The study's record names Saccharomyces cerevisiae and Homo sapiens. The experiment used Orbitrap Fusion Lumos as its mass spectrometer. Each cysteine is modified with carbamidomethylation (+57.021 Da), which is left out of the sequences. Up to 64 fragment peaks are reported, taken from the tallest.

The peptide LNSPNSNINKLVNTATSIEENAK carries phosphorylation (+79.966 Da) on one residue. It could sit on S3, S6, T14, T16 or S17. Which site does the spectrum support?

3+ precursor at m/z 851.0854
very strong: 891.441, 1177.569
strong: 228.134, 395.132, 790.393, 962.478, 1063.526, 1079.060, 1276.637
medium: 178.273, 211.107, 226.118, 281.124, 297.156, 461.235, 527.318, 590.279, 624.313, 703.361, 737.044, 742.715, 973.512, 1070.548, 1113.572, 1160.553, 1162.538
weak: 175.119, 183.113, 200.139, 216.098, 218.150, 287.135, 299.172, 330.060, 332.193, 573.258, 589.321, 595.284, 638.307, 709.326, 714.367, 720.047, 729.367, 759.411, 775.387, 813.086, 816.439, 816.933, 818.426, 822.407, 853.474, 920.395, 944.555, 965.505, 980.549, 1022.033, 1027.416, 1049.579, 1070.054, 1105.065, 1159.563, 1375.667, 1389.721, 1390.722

The modification lies on S3, hence LNS[Phospho]PNSNINKLVNTATSIEENAK. b3 at 395.132, y18++ at 973.512 and y20++ at 1079.060: consistent with S3, not with S6. There is a fit between y10 at 1063.526, y20++ at 1079.060 and y11 at 1177.569 and S3, and none between y10 at 1063.526, y20++ at 1079.060 and y11 at 1177.569 and T14. When tested against y8 at 891.441, y9 at 962.478 and y11 at 1177.569, the placement at S3 holds and the placement at T16 does not.

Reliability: 99%
Fragment assignments: a2 = 200.139, b2-NH3 = 211.107, internal NT = 216.098, y2 = 218.150, b2 = 228.134, internal NTA = 287.135, b3-H3PO4 = 297.156, y3 = 332.193, b3 = 395.132, y4 = 461.235, b11-H3PO4++ = 589.321, y5 = 590.279, b6-H3PO4 = 595.284, b11++ = 638.307, y6 = 703.361, b7-H3PO4 = 709.326, y14++ = 759.411, y7 = 790.393, y15++ = 816.439, y15++ 13C = 816.933, parent-H3PO4+++ = 818.426, b8-H3PO4 = 822.407, y8 = 891.441, b8 = 920.395, y9 = 962.478, y18++ = 973.512, y10 = 1063.526, y20-H2O++ = 1070.054, y20-NH3++ = 1070.548, y20++ = 1079.060, y21-H3PO4++ = 1113.572, y11-H2O = 1159.563, y11 = 1177.569, y12 = 1276.637, y13 = 1389.721, y13 13C = 1390.722